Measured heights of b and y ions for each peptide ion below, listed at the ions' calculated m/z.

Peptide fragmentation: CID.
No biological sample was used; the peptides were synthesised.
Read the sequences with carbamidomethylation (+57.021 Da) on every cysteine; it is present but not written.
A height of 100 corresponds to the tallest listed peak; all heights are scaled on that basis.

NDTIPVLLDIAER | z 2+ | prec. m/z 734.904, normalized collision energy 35
230.077 <3> "b2"
331.125 <5> "b3"
375.199 <1> "y3"
444.209 <10> "b4"
513.303 <3> "y9++"
569.845 <2> "y10++"
603.310 <5> "y5"
640.330 <1> "b6"
716.394 <5> "y6"
829.478 <4> "y7"
866.498 <2> "b8"
1025.599 <100> "y9"
1138.683 <3> "y10"
1239.731 <2> "y11"

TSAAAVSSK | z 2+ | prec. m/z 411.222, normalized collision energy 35
147.113 <3> "y1"
189.087 <23> "b2"
234.145 <2> "y2"
260.124 <5> "b3"
317.182 <3> "y7++"
321.177 <8> "y3"
331.161 <6> "b4"
360.698 <2> "y8++"
402.198 <100> "b5"
420.245 <9> "y4"
491.282 <19> "y5"
501.267 <4> "b6"
562.320 <25> "y6"
588.299 <2> "b7"
633.357 <73> "y7"
675.331 <2> "b8"
720.389 <5> "y8"

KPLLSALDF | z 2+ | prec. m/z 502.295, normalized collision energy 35
166.086 <37> "y1"
226.155 <4> "b2"
281.113 <53> "y2"
339.239 <6> "b3"
362.242 <2> "b7++"
394.197 <7> "y3"
419.755 <46> "b8++"
452.323 <30> "b4"
465.234 <6> "y4"
539.355 <8> "b5"
552.266 <18> "y5"
610.392 <18> "b6"
665.350 <5> "y6"
723.476 <83> "b7"
778.435 <4> "y7"
838.503 <100> "b8"

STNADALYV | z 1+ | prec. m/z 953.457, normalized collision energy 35
374.167 <1> "b4"
489.194 <5> "b5"
560.231 <8> "b6"
673.315 <51> "b7"
765.378 <3> "y7"
836.378 <100> "b8"

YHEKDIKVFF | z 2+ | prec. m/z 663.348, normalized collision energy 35
301.130 <32> "b2"
313.155 <22> "y2"
412.223 <5> "y3"
430.172 <16> "b3"
457.740 <7> "b7++"
507.274 <26> "b8++"
540.318 <7> "y4"
558.267 <8> "b4"
580.809 <100> "b9++"
581.816 <16> "y9++"
653.402 <13> "y5"
673.294 <6> "b5"
768.429 <7> "y6"
786.378 <14> "b6"
896.524 <11> "y7"
914.473 <15> "b7"
1013.541 <29> "b8"
1025.567 <23> "y8"
1160.610 <1> "b9"

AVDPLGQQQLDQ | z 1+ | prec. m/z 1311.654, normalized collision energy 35
631.305 <7> "y5"
681.357 <12> "b7"
759.363 <3> "y6"
809.415 <28> "b8"
816.385 <19> "y7"
929.469 <2> "y8"
937.474 <36> "b9"
1026.521 <100> "y9"
1050.558 <92> "b10"
1141.548 <57> "y10"
1165.585 <92> "b11"